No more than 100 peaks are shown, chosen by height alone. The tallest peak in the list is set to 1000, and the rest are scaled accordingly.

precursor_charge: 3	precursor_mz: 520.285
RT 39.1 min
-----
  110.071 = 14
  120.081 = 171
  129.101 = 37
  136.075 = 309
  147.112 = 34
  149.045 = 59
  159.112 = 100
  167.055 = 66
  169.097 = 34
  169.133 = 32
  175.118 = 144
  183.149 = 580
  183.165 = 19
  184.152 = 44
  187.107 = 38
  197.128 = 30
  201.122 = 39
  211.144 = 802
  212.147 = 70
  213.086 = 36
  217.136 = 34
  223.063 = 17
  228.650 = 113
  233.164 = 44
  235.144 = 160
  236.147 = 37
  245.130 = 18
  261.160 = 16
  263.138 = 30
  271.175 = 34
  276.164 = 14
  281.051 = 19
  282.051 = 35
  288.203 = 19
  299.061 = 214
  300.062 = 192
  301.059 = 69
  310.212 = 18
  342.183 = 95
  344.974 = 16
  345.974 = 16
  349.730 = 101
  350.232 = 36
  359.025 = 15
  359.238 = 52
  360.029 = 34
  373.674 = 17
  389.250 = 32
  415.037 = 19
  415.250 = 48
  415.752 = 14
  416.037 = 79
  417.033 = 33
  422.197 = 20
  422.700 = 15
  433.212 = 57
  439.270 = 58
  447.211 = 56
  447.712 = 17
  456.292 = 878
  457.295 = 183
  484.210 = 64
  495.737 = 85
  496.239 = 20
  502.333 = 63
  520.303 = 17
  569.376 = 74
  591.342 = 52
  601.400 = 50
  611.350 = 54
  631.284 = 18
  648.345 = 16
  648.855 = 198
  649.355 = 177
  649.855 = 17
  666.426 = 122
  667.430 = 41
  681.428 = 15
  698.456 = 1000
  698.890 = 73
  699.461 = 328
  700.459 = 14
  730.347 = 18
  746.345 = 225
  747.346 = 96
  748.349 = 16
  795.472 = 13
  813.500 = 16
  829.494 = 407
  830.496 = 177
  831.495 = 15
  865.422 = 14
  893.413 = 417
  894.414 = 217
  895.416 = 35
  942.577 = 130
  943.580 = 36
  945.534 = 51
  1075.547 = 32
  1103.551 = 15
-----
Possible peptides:
- YVDRPDFPLPAIR 0.99
Modified residues: none; Formula: C73H111N19O19; Share of listed intensity explained: 41%; Organism: Nezara viridula; Observed mass: 1557.833 Da; Termini: one end was not made by the enzyme
Assigned peaks:
175.12 y1
288.20 y2
359.24 y3
456.29 y4
228.65 y4++
569.38 y5
666.43 y6
813.50 y7
591.34 y10++
648.86 y11++
263.14 b2
746.35 b6
373.67 b6++
893.41 b7
447.21 b7++
495.74 b8++
1103.55 b9
271.18 y2-NH3
439.27 y4-NH3
245.13 b2-H2O
235.14 a2
865.42 a7
120.08 imm(F)
136.08 imm(Y)
236.15 a2 isotope
447.71 b7++ isotope
457.30 y4 isotope
496.24 b8++ isotope
649.36 y11++ isotope
649.86 y11++ 2nd isotope
667.43 y6 isotope
747.35 b6 isotope
748.35 b6 2nd isotope
894.41 b7 isotope
895.42 b7 2nd isotope

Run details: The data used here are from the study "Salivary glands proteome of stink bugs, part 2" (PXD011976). Sample species: Nezara viridula. The proteins underwent trypsin digestion. Instrument for these spectra: Q Exactive Plus.